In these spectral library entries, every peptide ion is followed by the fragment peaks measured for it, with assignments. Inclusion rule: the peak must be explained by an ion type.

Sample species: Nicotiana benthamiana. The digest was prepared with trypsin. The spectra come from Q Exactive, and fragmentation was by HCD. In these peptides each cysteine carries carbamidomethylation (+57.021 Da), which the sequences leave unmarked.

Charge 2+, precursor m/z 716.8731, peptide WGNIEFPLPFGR
159.091  50% "imm W"
175.118  17% "y1"
183.148  5% "internal PL-28"
200.139  15% "internal NI-28"
211.144  5% "internal PL"
215.138  6% "internal IE-28"
228.133  6% "internal NI"
243.133  5% "internal IE"
244.108  15% "b2"
341.120  12% "b3-17"
357.175  5% "internal NIE"
358.149  44% "b3"
443.240  14% "a4"
454.210  7% "b4-17"
459.233  9% "y4-17"
471.230  4% "b4"
476.261  35% "y4"
583.257  6% "b5-17"
589.346  6% "y5"
600.280  5% "b5"
686.396  100% "y6"
833.465  71% "y7"
944.502  9% "y8-18"
962.507  75% "y8"
1075.589  19% "y9"
1189.637  11% "y10"
1246.651  19% "y11"
Reliability: 99%

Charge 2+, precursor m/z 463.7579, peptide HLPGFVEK
223.155  100% "a2"
251.150  76% "b2"
258.145  13% "y2-18"
276.153  9% "y2"
302.150  32% "internal PGF"
375.225  10% "y3"
401.218  18% "internal PGFV"
552.294  8% "b5"
579.319  7% "y5"
651.365  7% "b6"
676.367  83% "y6"
789.455  11% "y7"
Reliability: 98%

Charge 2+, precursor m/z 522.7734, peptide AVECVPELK
171.112  40% "b2"
260.196  24% "y2"
300.155  7% "b3"
340.186  14% "internal PEL"
371.137  5% "internal VEC-18"
389.147  6% "internal VEC"
486.291  100% "y4"
585.360  15% "y5"
745.391  27% "y6"
856.420  13% "y7-18"
874.432  59% "y7"
Reliability: 99%

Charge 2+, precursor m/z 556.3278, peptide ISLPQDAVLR
159.076  40% "internal DA-28"
173.128  22% "a2"
175.119  27% "y1"
183.112  11% "b2-18"
183.148  12% "internal LP-28"
185.164  8% "internal VL-28"
187.071  22% "internal DA"
201.123  36% "b2"
211.143  6% "internal LP"
213.159  6% "internal VL"
226.118  10% "internal PQ"
244.092  7% "internal QD"
288.202  8% "y2"
296.197  13% "b3-18"
391.214  7% "y7-17^2"
399.727  61% "y7^2"
456.270  9% "y8^2"
458.308  10% "y4"
573.336  14% "y5"
701.391  16% "y6"
798.446  100% "y7"
911.530  9% "y8"
Reliability: 99%